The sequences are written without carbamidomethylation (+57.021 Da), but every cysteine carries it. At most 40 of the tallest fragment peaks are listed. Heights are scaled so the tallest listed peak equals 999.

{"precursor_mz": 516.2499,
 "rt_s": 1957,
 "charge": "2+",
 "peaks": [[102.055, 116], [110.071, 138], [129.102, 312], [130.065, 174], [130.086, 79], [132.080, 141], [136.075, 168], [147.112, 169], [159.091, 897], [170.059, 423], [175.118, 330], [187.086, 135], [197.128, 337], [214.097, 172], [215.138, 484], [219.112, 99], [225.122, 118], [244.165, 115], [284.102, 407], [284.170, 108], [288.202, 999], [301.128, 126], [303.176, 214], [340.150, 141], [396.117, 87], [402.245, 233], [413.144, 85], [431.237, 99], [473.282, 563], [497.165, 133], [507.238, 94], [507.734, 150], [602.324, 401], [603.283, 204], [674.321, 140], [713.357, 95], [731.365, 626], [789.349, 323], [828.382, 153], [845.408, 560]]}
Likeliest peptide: WNEEAVQR
P(correct): 99%
Formula: C44H66N14O15; Monoisotopic mass: 1030.4832 Da; Error: +2.0 ppm
Fragment assignments: immonium W at 159.091, y6 at 731.365, y4 at 473.282, y7 at 845.408, b2-NH3 at 284.102, y5 at 602.324, y1 at 175.118, y3 at 402.245, y2 at 303.176, y7-NH3 at 828.382, parent-NH3^2+ at 507.734, b2 at 301.128, immonium E at 102.055, y6-H2O at 713.357, parent-H2O^2+ at 507.238, b3-NH3 at 413.144

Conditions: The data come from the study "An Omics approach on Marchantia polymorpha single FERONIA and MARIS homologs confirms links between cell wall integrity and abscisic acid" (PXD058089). Source organism: Marchantia polymorpha. Experimental condition: run type: fraction series; material: thallus with rhizoids; pooled conditions: Tak-1, Tak-2, Mpfer-1, Mpmri-1; extract: strong cation exchange fractionation; fraction: SCX fraction 7. The proteins were cleaved with trypsin. The instrument in this experiment was Q Exactive Plus; ions were fragmented by HCD.